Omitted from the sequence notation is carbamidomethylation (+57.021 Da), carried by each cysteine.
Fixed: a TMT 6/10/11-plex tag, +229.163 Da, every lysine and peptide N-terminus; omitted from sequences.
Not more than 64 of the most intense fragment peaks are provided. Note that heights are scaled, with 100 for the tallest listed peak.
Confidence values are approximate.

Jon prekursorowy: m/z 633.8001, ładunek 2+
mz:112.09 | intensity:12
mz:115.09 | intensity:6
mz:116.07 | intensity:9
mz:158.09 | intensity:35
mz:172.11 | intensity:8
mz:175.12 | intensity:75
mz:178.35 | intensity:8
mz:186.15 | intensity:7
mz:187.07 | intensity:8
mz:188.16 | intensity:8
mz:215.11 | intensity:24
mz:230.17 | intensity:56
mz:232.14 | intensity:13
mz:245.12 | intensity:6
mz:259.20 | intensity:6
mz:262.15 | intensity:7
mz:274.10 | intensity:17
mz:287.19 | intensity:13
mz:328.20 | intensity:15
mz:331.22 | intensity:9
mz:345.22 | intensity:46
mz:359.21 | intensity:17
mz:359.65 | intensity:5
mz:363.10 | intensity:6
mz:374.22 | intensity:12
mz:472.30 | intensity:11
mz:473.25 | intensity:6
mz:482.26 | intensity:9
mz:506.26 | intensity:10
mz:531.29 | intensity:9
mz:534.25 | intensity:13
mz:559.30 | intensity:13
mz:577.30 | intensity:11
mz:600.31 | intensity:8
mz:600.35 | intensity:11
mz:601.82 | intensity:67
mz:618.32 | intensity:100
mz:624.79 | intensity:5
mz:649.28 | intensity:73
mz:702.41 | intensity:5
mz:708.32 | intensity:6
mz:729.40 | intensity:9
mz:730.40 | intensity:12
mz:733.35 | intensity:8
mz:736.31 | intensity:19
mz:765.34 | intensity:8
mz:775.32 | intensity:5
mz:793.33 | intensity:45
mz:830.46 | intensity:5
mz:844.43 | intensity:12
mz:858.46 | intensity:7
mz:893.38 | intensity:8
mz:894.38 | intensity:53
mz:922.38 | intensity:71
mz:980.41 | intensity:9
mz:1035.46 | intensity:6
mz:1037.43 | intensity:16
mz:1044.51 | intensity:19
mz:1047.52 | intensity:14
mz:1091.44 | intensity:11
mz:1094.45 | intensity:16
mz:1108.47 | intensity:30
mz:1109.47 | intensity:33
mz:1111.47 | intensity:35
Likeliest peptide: GSCDSGELGR
Conf.: very strong
Next best: n/a
Modified residues: only the fixed ones
Calculated monoisotopic mass: 1265.5873 Da
Precursor error: -1.3 ppm
Cleavages seen: 9 of 9
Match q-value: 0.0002
From protein: Iron-responsive element-binding protein 2 (IREB2, P48200)
Protein positions: 176-185
Fragment ions: [(175.12, "y1+"), (232.14, "y2+"), (345.22, "y3+"), (531.29, "y5+"), (618.32, "y6+"), (733.35, "y7+"), (893.38, "y8+"), (980.41, "y9+"), (287.19, "b1+"), (374.22, "b2+"), (534.25, "b3+"), (649.28, "b4+"), (736.31, "b5+"), (793.33, "b6+"), (922.38, "b7+"), (1035.46, "b8+"), (158.09, "y1-NH3+"), (215.11, "y2-NH3+"), (328.20, "y3-NH3+"), (600.31, "y6-H2O+"), (775.32, "b6-H2O+"), (259.20, "a1+"), (506.26, "a3+"), (708.32, "a5+"), (765.34, "a6+"), (894.38, "a7+"), (624.79, "precursor-H2O++"), (187.07, "int. GE"), (274.10, "int. SGE"), (363.10, "int. SCD"), (112.09, "R-NH3 immonium"), (230.17, "cleaved tag")]

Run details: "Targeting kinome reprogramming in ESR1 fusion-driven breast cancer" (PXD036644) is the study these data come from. Organisms in this study: Homo sapiens and Mus musculus. Conditions of this sample: material: patient-derived xenograft tumor; clinical group: ER-positive breast cancer; fraction: 05. The proteins were cleaved with trypsin. The peptide ions were fragmented by HCD; the mass spectrometer was LTQ Orbitrap.